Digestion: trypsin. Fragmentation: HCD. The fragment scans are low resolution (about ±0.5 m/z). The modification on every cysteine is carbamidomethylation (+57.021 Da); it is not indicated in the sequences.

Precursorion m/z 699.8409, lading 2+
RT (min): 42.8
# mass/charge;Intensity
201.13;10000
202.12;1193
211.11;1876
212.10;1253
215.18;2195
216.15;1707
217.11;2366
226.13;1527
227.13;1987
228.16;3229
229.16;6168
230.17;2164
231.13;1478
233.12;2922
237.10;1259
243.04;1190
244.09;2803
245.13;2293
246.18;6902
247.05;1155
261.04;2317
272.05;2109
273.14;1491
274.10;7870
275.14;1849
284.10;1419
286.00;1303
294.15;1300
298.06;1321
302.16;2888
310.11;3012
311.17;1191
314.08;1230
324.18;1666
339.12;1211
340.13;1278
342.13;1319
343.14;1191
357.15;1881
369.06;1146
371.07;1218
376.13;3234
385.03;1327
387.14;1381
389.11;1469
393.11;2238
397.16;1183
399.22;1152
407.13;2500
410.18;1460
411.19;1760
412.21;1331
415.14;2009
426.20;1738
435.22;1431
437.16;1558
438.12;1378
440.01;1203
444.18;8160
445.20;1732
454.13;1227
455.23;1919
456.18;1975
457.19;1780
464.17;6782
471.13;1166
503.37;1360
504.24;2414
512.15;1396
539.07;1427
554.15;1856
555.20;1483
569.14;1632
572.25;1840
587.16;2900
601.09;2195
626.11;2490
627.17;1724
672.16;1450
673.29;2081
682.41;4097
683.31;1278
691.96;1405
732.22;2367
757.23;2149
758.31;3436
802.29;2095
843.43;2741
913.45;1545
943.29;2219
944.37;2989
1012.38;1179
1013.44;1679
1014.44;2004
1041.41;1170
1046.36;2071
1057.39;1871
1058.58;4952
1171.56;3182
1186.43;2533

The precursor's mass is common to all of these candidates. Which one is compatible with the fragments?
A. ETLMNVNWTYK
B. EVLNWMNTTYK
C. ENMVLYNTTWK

Option: B; peptide: EVLNWMNTTYK.

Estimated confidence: 99%
Peak labels:
201.13 → a2+
211.11 → b2-H2O+
229.16 → b2+
310.11 → y2+
314.08 → a3+
324.18 → b3-H2O+
342.13 → b3+
411.19 → y3+
456.18 → b4+
512.15 → y4+
757.23 → y6+
943.29 → y7+
1057.39 → y8+